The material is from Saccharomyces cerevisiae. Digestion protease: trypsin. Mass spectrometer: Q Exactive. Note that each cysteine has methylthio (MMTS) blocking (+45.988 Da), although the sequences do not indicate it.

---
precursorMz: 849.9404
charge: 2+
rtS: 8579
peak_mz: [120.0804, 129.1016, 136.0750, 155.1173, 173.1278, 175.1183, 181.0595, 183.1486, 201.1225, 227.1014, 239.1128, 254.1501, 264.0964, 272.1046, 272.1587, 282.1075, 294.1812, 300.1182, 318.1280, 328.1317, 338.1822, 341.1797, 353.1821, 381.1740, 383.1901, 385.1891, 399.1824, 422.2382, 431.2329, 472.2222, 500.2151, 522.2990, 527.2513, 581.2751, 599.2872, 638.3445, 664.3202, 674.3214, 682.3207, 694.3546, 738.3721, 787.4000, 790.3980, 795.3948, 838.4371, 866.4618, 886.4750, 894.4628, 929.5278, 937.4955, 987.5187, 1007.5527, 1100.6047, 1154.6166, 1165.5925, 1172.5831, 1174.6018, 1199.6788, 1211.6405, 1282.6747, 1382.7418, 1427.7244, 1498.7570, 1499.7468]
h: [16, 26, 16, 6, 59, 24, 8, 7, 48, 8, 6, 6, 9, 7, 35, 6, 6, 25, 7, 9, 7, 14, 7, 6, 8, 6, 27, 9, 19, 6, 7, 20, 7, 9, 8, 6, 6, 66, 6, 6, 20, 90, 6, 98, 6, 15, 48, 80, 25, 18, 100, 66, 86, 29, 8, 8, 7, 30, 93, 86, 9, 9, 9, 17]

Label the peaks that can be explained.
- y1, 175.1183
- y2, 338.1822
- y4, 522.2990
- y6, 738.3721
- y7, 795.3948
- y8, 894.4628
- y9, 1007.5527
- y10, 1154.6166
- y11, 1211.6405
- y12, 1282.6747
- b3, 318.1280
- b3-H2O, 300.1182
- b4-H2O, 399.1824
- b6-H2O, 527.2513
- b8-H2O, 787.4000
- b9-H2O, 886.4750
- int. TV-CO, 173.1278
- int. TV, 201.1225
- int. TVA-H2O, 254.1501
- int. TVA, 272.1587
- imm F, 120.0804
- imm Y, 136.0750

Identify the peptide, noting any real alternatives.
ESTVAGFLVGSEALYR
Conf.: 99%
Alternatives: -